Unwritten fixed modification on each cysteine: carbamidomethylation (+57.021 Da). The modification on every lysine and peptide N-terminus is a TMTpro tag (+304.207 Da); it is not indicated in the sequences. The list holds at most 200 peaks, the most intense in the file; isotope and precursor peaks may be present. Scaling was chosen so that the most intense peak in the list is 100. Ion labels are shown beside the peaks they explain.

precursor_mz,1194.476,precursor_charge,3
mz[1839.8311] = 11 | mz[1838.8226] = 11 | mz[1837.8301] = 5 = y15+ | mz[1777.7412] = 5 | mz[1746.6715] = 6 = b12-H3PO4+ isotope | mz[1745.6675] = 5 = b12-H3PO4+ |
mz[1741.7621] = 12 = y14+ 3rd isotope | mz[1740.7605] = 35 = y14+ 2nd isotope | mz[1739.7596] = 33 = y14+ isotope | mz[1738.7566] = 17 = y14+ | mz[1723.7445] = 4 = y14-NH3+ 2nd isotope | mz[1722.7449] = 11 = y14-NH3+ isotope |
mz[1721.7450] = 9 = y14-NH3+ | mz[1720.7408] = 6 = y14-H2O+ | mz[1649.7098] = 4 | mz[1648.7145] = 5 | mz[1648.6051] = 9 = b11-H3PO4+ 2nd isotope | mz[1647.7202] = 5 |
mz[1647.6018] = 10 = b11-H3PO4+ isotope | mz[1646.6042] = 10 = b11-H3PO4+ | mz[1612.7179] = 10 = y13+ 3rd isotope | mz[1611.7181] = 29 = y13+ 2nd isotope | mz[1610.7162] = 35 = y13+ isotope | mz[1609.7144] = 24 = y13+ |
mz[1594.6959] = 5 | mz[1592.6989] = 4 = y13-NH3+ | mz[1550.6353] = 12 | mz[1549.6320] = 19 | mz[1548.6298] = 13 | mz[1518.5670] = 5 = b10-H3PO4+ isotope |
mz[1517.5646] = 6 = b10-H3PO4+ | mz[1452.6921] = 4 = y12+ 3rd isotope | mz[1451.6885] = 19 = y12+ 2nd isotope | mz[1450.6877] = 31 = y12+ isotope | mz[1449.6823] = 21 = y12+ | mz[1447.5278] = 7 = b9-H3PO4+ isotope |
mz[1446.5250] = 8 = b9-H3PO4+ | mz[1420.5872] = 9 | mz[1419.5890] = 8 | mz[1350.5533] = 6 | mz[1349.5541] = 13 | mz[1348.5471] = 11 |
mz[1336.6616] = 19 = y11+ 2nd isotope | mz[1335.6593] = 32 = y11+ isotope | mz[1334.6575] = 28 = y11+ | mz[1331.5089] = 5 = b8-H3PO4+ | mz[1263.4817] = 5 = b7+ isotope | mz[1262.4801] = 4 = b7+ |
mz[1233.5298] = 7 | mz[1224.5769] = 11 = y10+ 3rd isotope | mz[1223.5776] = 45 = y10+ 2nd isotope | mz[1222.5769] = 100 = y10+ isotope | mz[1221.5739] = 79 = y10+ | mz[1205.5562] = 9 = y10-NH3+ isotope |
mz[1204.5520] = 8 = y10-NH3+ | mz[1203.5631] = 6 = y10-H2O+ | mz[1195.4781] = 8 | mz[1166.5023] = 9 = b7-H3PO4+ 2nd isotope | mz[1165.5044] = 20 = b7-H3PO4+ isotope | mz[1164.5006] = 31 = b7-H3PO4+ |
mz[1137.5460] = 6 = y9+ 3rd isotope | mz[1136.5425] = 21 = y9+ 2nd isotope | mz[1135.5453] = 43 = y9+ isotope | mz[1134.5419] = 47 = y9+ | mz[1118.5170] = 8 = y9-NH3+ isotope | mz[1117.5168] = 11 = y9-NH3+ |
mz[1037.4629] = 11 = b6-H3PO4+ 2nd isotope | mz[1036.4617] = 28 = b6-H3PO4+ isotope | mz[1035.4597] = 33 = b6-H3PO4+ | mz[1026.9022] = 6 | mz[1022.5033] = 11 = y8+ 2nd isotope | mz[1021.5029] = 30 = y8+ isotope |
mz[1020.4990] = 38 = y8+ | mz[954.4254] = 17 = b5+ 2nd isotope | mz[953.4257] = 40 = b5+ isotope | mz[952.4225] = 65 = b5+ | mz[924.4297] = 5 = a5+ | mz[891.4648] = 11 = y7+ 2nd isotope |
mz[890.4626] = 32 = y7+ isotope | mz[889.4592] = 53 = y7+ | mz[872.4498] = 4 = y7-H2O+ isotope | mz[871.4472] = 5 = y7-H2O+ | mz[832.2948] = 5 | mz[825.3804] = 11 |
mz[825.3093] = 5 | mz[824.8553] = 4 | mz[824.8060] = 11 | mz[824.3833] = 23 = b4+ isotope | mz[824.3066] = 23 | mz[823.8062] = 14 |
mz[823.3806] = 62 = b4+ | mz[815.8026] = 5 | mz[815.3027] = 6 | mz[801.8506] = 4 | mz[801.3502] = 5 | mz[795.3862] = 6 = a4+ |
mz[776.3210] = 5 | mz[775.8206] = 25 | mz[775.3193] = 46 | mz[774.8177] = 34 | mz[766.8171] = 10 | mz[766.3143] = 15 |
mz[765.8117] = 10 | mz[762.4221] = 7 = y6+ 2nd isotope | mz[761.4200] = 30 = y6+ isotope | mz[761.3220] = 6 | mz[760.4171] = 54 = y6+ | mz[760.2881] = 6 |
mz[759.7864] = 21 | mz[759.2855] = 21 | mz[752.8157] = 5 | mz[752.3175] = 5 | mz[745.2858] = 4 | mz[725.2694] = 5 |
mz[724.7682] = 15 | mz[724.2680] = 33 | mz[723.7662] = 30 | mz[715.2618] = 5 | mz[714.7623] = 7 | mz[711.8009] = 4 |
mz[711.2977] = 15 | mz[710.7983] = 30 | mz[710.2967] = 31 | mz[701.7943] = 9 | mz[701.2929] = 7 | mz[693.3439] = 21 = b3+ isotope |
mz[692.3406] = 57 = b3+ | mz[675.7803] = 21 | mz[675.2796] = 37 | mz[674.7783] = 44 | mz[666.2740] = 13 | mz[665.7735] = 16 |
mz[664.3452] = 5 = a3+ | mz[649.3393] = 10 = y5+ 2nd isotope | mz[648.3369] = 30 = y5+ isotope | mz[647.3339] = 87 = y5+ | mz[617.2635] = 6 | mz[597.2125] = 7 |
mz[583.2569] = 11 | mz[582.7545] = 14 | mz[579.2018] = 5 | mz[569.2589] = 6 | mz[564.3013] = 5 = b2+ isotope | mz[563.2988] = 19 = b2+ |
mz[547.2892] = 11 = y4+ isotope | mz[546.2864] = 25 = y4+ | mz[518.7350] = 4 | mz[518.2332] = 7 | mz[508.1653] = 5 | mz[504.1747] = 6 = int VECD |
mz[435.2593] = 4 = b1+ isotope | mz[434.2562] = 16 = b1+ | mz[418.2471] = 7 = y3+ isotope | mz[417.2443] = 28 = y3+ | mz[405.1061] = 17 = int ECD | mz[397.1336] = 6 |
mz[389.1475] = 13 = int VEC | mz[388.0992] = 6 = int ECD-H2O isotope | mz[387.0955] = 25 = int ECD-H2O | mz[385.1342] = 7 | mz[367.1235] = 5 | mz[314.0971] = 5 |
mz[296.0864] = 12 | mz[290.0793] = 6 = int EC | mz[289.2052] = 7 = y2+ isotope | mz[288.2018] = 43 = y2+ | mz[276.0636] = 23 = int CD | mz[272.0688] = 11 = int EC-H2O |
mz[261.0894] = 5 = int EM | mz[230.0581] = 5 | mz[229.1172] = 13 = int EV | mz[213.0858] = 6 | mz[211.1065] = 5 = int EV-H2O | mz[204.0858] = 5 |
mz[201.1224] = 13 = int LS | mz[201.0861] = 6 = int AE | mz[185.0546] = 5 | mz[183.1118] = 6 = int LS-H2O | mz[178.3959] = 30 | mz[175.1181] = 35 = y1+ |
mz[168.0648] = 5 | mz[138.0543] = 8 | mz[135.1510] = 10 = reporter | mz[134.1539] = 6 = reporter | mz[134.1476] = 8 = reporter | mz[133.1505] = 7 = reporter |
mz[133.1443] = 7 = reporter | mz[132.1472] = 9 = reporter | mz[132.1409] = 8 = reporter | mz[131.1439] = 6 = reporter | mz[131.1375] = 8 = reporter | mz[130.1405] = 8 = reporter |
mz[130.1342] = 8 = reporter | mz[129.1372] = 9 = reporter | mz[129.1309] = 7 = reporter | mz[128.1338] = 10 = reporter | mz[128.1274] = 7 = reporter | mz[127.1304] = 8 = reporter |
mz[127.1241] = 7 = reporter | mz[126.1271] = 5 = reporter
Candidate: EEEMET[Phospho]ES[Phospho]DAEVECDLSNMEITEELR - 99%
Theoretical neutral mass: 3580.4030 Da
Bonds covered: 21 of 25
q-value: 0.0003
Taxon: Homo sapiens
Measured neutral mass: 3580.406 Da
Stretches of unproven order: T6-E7, S8-E11

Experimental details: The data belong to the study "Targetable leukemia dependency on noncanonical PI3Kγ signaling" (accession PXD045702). The sample under study is from Homo sapiens. Sample details: extract: phosphopeptide enrichment (Fe-NTA). The proteins were cleaved with trypsin. MS2 spectra: HCD, acquired on Orbitrap Fusion Lumos.